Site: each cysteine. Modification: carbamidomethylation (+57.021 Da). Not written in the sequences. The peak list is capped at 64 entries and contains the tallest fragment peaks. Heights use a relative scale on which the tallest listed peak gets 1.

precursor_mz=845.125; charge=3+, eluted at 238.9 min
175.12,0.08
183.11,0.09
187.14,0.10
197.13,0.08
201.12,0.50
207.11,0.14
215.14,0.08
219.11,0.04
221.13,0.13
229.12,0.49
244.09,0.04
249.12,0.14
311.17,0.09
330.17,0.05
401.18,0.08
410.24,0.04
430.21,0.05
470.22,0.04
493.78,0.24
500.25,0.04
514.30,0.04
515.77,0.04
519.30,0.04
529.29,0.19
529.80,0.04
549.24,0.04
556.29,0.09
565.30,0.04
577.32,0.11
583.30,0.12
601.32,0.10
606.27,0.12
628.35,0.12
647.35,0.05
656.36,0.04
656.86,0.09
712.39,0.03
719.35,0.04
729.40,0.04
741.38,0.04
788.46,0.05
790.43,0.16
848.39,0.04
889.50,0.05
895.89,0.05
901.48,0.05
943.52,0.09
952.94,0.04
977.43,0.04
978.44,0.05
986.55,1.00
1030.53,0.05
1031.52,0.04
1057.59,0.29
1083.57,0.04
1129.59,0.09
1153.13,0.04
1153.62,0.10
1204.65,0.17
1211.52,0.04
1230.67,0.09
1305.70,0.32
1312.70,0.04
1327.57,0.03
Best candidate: VETGTIKPGM[Oxidation]VVTFAPVNVTTEVK
Probability correct: 99%
Modifications: oxidation on M10
Elemental formula: C113H189N27O36S
Explained intensity: 73%
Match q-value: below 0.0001
Observed mass: 2532.353 Da
Order not shown by the fragments: V1-E2, G4-I6, P8-M10, N18-V19, T20-K24
Identified fragments:
internal TI-CO	187.14
internal PV	197.13
a2+	201.12
internal TI	215.14
internal FA	219.11
internal TF-CO	221.13
b2+	229.12
internal TF	249.12
internal PVN	311.17
b3+	330.17
internal PGM[Oxidation]V	401.18
internal PVNV	410.24
b5-H2O+	470.22
y9++	493.78
internal PGM[Oxidation]VV	500.25
b10++	515.77
b11-H2O++	556.29
b11++	565.30
y5+	577.32
b6-H2O+	583.30
b6+	601.32
b13-H2O++	656.36
b7-NH3+	712.39
b7+	729.40
y7+	790.43
y8+	889.50
y9+	986.55
b10+	1030.53
y10+	1057.59
b11+	1129.59
y22++	1153.13
y22++ M+1	1153.62
y11+	1204.65
y12+	1305.70
b13-NH3+	1312.70

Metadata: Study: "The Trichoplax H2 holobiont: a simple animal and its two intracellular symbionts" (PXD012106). The biological material was derived from Trichoplax sp. H2. Conditions of this sample: material: whole animals. Protein cleavage by trypsin. The mass spectrometer used was Q Exactive, with HCD as the fragmentation method.